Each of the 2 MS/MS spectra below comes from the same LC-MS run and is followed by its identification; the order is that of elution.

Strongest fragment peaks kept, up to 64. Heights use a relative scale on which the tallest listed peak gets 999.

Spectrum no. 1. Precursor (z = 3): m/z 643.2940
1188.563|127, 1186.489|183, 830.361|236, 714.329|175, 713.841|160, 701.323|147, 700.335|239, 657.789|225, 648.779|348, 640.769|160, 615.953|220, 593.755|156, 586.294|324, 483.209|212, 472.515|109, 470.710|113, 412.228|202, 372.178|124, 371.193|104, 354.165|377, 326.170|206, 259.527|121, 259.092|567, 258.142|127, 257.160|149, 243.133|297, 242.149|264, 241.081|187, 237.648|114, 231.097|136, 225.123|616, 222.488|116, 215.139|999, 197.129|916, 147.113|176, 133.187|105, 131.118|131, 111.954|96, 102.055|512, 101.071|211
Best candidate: ELEELQNNQEN(deam)SSHQK [0.85]; else another sequence or form [0.15]
Formula: C77H122N24O34 | Share of listed intensity explained: 72% | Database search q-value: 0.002 | Protein match: Selenoprotein N (SELENON, Q9NZV5) | Organism: Homo sapiens
Fragment ions: a(2) at 215.139, b(2)-H2O at 225.123, int(EE) at 259.092, a(1) at 102.055, b(3)-H2O at 354.165, y(11)-H2O++ at 648.779, y(5) at 586.294, b(2) at 243.133, int(LQ) at 242.149, y(7) at 830.361, y(11)++ at 657.789, b(4)-H2O at 483.209, Imm-Q at 101.071, y(3) at 412.228, int(EE-H2O) at 241.081, y(10) at 1186.489, y(1) at 147.113, y(12)++ at 714.329, y(10)++ at 593.755, y(2)-H2O at 257.160, y(6) at 701.323, int(EE-CO) at 231.097, y(2)-NH3 at 258.142, b(3) at 372.178, y(8)-H2O++ at 470.710, int(ELQ) at 371.193

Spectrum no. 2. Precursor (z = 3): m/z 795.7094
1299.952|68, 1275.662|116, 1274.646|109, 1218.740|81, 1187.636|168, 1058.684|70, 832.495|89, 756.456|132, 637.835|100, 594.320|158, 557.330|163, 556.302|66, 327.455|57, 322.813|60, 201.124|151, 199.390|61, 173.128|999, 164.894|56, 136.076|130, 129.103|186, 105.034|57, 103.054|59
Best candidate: SLDTDGDMYISPEEFKPIAEK [0.90]
Formula: C105H161N23O38S | Share of listed intensity explained: 68% | Protein match: Selenoprotein N (SELENON, Q9NZV5) | Organism: Homo sapiens
Fragment ions: a(2) at 173.128, y(1)-H2O at 129.103, y(10) at 1187.636, y(5) at 557.330, y(10)++ at 594.320, b(2) at 201.124, Imm-Y at 136.076, y(11)++ at 637.835, y(7) at 832.495

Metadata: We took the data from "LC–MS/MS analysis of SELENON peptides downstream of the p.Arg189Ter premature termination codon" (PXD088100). Source organism: Homo sapiens. Recorded for this sample: strain: HEK293; material: cultured cells; genotype: expressing wild-type SELENON (FLAG-tagged); treatment: sodium selenite; dose: 1 µM; extract: whole-cell lysate, gel-separated. Proteins were cut into peptides with trypsin. Spectra from Q Exactive, fragmentation method HCD.